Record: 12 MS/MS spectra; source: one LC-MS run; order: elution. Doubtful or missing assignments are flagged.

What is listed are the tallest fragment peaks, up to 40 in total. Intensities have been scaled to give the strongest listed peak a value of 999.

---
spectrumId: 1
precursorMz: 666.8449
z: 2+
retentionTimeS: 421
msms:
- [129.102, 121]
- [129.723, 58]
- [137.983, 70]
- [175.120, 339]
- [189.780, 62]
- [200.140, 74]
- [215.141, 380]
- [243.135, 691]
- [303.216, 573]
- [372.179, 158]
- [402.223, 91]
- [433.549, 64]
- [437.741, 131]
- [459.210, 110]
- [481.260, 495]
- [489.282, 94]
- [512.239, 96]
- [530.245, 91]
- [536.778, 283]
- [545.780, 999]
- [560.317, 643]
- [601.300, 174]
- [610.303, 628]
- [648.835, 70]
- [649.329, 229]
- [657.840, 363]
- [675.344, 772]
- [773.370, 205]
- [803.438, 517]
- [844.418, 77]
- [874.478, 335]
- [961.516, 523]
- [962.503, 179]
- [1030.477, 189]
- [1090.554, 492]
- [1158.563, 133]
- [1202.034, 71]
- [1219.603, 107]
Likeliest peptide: IEEMNARGEKR, 85%
Mods: none; Precursor mass error: +10.2 ppm; Matched intensity: 63%; Protein: Small ribosomal subunit protein uS19 (rpsS, A0A1M4YYX0); Protein positions: 19-29; Neutral mass: 1331.675 Da
Marked peaks: 545.78 y_9++, 243.14 b_2, 610.30 y_10++, 303.22 y_2, 961.52 y_8, 481.26 y_8++, 1090.55 y_9, 215.14 a_2, 657.84 parent-H2O++, 175.12 y_1, 536.78 y_9-H2O++, 1030.48 b_9, 601.30 y_10-H2O++, 372.18 b_3, 1158.56 b_10, 1219.60 y_10, 489.28 y_4, 844.42 b_7

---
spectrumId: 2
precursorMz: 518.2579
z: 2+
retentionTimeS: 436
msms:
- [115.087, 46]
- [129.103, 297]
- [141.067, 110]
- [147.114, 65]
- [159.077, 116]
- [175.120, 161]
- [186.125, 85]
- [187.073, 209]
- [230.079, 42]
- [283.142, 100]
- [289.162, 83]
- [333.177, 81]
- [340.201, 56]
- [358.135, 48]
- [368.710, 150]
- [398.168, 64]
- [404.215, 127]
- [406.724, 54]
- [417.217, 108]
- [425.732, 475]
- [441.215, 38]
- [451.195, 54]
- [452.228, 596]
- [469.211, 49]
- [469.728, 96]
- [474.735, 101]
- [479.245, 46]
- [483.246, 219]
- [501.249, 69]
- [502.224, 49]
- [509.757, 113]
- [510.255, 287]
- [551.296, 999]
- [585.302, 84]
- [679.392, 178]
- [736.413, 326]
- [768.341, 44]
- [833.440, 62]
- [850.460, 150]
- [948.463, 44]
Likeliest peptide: none found
Neutral mass: 1034.501 Da

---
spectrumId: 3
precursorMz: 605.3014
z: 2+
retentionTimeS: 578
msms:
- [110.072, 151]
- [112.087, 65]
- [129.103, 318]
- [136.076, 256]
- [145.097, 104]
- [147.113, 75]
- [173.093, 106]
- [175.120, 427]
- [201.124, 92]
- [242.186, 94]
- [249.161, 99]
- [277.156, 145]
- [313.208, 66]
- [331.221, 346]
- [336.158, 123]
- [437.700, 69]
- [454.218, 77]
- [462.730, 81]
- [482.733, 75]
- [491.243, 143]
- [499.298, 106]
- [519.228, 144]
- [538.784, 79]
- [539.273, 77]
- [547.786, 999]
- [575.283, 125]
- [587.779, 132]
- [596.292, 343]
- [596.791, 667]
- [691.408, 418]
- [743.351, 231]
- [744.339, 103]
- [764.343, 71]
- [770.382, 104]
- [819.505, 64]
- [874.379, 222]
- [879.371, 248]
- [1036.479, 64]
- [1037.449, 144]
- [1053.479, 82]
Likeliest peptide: DIGHGHFDRR, 90%
Mods: none; Precursor mass error: +6.9 ppm; Matched intensity: 56%; Protein: histidine kinase (C3Y92_16165, A0A4P6HN81); Protein positions: 209-218; Neutral mass: 1208.588 Da
Marked peaks: 547.79 y_9++, 596.79 parent-NH3++, 175.12 y_1, 331.22 y_2, 596.29 parent-H2O++, 879.37 b_8, 110.07 imm(H), 491.24 y_8++, 770.38 y_6-NH3, 201.12 a_2, 462.73 y_7++, 538.78 y_9-H2O++, 454.22 y_7-NH3++, 539.27 y_9-NH3++, 482.73 y_8-NH3++, 764.34 b_7, 313.21 y_2-H2O, 112.09 imm(R-NH3)

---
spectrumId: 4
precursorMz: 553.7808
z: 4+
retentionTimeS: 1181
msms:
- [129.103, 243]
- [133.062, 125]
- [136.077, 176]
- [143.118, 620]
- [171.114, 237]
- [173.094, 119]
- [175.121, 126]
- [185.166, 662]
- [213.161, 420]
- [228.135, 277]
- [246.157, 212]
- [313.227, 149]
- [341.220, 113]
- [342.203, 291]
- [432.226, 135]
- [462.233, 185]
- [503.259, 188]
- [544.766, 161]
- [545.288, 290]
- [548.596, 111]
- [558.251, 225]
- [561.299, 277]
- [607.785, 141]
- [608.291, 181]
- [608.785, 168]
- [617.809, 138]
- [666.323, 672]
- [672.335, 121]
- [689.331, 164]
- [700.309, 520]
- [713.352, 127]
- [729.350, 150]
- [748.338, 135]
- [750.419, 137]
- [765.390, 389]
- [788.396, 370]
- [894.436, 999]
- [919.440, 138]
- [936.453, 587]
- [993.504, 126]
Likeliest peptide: no peptide assigned
Neutral mass: 2211.094 Da
Seems to contain ions of: IVEVYAADAR [z=2] - 175.12 y_1, 213.16 b_2, 246.16 y_2, 342.20 b_3, 503.26 y_5, 666.32 y_6, 765.39 y_7, 894.44 y_8, 993.50 y_9

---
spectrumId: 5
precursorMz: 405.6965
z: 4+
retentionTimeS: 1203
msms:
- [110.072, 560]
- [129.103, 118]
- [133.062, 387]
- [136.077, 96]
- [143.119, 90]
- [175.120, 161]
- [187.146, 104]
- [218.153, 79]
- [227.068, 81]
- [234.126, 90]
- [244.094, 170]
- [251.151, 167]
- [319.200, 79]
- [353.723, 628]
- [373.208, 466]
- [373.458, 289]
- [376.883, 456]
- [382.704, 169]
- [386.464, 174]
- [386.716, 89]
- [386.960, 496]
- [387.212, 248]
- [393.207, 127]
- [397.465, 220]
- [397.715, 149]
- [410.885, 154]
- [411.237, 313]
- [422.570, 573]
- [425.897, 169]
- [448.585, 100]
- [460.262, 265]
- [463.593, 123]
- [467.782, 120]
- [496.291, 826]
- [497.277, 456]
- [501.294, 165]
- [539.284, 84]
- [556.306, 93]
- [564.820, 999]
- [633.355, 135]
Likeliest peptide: not identified
Neutral mass: 1618.757 Da

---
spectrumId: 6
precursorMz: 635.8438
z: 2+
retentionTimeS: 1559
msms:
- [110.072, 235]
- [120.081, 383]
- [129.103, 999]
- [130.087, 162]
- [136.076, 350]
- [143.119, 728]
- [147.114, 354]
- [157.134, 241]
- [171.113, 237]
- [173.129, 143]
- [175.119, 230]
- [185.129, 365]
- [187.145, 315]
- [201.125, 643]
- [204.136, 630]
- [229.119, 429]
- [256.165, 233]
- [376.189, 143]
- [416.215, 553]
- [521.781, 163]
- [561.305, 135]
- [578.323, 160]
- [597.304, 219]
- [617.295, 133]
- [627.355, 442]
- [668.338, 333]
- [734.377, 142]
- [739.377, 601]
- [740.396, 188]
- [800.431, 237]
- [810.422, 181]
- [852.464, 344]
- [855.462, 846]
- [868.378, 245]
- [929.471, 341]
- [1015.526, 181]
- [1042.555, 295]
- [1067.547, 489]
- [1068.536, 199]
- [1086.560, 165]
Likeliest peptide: DLLELRDPDGK, 90%
Mods: none; Precursor mass error: +13.0 ppm; Matched intensity: 47%; Protein: Histidine kinase (C3Y92_15635, A0A4P6HMX2); Protein positions: 90-100; Neutral mass: 1269.673 Da
Marked peaks: 129.10 y_1-H2O, 855.46 b_7, 201.13 a_2, 204.14 y_2, 416.22 y_4, 1067.55 b_9, 229.12 b_2, 147.11 y_1, 929.47 y_8, 1042.56 y_9, 800.43 y_7, 521.78 y_9++, 130.09 y_1-NH3, 578.32 y_10++

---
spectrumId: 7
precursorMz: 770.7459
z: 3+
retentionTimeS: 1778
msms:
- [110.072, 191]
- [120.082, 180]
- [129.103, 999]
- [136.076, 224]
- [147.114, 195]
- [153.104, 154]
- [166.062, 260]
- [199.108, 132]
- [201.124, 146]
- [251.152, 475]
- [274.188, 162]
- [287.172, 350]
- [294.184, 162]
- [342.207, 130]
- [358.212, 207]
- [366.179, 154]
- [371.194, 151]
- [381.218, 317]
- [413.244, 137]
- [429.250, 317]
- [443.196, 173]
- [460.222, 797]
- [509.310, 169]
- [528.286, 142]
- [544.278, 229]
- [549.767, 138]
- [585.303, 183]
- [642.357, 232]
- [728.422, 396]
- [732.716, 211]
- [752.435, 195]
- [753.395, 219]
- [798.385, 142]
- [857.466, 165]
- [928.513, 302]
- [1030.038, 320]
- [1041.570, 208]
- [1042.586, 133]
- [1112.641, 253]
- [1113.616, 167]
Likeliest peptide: no reliable match
Neutral mass: 2309.216 Da

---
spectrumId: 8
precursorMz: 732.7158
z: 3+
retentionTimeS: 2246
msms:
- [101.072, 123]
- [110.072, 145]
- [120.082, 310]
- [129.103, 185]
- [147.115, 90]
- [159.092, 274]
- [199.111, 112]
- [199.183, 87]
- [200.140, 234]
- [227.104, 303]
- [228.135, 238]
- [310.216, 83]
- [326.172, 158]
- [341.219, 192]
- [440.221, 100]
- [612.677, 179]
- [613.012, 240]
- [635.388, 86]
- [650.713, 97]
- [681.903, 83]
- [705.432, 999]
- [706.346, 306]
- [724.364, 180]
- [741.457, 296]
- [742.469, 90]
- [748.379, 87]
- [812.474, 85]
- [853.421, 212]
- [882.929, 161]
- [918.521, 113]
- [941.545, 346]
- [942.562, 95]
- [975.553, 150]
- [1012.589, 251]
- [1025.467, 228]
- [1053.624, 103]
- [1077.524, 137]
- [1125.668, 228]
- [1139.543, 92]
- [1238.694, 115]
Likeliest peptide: FKVVTDPADLAWFGTSQASR, 60%
Neutral mass: 2195.126 Da
Marked peaks: 120.08 imm(F), 706.35 y_7, 159.09 imm(W), 853.42 y_8, 101.07 imm(Q)

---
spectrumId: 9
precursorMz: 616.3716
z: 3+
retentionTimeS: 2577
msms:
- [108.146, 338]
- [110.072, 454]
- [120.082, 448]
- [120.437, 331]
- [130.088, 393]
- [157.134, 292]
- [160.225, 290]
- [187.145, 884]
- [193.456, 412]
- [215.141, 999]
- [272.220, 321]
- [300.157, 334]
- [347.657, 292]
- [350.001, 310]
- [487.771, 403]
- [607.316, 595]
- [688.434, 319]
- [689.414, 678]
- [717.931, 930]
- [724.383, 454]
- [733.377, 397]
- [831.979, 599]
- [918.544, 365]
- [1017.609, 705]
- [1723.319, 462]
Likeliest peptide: unknown
Neutral mass: 1846.093 Da

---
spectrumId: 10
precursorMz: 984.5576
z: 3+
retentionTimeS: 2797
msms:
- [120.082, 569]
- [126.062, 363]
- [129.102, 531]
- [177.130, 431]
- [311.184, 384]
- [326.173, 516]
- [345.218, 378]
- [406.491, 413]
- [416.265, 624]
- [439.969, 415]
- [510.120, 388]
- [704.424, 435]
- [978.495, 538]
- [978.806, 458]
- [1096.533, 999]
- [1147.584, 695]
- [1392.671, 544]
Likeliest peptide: no reliable match
Neutral mass: 2950.651 Da

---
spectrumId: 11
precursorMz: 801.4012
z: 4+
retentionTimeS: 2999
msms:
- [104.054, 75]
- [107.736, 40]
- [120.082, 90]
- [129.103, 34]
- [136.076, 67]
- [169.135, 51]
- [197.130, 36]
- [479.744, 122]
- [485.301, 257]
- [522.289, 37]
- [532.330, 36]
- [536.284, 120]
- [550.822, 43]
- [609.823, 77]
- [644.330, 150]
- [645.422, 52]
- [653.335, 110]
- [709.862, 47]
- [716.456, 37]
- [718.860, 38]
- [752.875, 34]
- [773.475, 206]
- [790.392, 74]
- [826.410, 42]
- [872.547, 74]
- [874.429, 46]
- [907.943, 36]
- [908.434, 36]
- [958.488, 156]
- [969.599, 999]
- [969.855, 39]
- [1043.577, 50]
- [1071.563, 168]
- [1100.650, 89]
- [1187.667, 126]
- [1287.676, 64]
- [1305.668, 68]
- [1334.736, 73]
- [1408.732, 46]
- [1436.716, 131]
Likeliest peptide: none found
Neutral mass: 3201.576 Da

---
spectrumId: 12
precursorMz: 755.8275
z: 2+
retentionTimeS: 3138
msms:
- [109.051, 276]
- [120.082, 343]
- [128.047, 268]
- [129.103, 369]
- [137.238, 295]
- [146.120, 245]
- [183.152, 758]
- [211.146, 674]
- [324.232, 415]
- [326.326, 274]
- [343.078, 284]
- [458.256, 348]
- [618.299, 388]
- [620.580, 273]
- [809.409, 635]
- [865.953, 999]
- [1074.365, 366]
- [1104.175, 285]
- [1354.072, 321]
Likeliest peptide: unidentified
Neutral mass: 1509.640 Da

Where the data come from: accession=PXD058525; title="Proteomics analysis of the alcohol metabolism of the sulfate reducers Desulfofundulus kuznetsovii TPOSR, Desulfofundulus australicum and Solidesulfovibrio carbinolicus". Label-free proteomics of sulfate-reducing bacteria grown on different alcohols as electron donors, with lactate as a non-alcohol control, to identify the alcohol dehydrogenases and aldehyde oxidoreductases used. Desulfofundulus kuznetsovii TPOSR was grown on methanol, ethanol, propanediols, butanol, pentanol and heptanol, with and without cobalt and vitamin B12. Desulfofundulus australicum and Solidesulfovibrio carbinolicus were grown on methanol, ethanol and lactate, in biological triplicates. Mid-exponential cells pelleted, sonicated, reduced (DTT), urea-denatured, acrylamide-alkylated, protein aggregation capture on magnetic beads, on-bead trypsin digestion, C8 cleanup; label-free nLC-MS/MS on Orbitrap Exploris 480. Conditions of this sample: material: cells; genotype: wild type; treatment: electron donor: methanol; dose: 20 mM; medium: sulfate basal medium with cobalt and vitamin B12; time: mid-exponential phase. The protein sample was treated with trypsin for digestion. Spectra were recorded on Orbitrap Exploris 480 using HCD fragmentation.